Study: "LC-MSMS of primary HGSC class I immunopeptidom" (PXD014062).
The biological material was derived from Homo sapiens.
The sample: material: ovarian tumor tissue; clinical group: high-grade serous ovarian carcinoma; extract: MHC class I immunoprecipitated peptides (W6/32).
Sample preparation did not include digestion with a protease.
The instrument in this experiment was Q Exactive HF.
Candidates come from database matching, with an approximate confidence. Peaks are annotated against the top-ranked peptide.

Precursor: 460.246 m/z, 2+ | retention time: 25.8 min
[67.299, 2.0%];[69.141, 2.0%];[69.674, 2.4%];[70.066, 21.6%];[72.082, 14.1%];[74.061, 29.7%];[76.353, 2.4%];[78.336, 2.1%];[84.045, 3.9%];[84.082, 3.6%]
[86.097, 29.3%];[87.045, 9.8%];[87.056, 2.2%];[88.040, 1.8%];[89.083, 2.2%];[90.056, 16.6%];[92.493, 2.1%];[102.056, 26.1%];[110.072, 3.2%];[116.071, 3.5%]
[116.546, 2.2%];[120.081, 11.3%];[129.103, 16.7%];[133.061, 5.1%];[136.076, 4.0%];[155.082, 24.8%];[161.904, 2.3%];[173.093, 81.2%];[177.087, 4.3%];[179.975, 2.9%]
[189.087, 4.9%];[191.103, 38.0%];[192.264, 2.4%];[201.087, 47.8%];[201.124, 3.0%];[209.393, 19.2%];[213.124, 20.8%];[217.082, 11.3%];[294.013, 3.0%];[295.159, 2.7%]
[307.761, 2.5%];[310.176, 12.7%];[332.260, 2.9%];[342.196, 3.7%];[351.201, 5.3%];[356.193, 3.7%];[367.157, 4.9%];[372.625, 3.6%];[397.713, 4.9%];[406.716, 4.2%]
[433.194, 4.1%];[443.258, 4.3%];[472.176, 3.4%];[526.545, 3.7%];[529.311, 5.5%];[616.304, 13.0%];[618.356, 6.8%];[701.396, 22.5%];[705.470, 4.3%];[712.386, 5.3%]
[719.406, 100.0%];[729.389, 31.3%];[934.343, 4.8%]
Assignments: 90.056: y1, 191.103: y2, 618.356: y6, 719.406: y7, 201.087: b2, 616.304: b6, 729.389: b7, 701.396: y7-H2O, 351.201: y7-H2O 2+, 356.193: b7-H2O 2+, 406.716: b8-H2O 2+, 173.093: a2, 189.087: int(TS), 74.061: imm(T), 84.045: imm(E-H2O), 86.097: imm(L/I), 102.056: imm(E)
Sequence: AETSRALTA, 0.99
Modifications: none | Molecular formula: C37H66N12O15 | Monoisotopic mass: 918.4771 Da | Share of listed intensity explained: 62% | Protein's organism: Homo sapiens | Measured neutral mass: 918.477 Da